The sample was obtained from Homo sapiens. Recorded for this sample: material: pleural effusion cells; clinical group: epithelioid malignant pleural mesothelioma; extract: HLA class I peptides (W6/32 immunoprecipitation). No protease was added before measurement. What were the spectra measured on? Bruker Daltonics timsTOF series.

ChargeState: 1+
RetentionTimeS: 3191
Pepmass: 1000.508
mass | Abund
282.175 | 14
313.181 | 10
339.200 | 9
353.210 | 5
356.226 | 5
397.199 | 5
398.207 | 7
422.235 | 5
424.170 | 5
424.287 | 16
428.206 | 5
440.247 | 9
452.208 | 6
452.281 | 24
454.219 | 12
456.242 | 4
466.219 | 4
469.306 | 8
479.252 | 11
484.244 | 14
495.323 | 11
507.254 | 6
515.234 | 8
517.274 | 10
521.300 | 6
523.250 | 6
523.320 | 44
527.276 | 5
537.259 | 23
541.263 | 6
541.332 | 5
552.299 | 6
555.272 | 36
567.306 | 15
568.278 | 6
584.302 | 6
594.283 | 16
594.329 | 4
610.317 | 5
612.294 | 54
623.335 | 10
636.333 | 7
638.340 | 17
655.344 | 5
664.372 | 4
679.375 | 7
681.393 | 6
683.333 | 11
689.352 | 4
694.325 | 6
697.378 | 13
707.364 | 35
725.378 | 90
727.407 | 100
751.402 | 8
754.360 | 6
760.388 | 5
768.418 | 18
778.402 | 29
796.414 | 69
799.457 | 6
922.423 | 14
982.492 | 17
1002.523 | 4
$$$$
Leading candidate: DSAPLAGLAW
Conf.: 0.99
PTMs: none
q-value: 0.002
Protein: Multivesicular body subunit 12A (MVB12A, Q96EY5)
Organism: Homo sapiens
Order not shown by the fragments: D1-A3, P4-L5
Matched peaks:
517.274,y5
727.407,y7
555.272,b6
612.294,b7
725.378,b8
796.414,b9
537.259,b6-H2O
594.283,b7-H2O
707.364,b8-H2O
778.402,b9-H2O
527.276,a6
584.302,a7
697.378,a8
768.418,a9
982.492,parent-H2O
282.175,int. APL
313.181,int. AGLA
339.200,int. PLAG
353.210,int. APLA
452.281,int. PLAGL
523.320,int. PLAGLA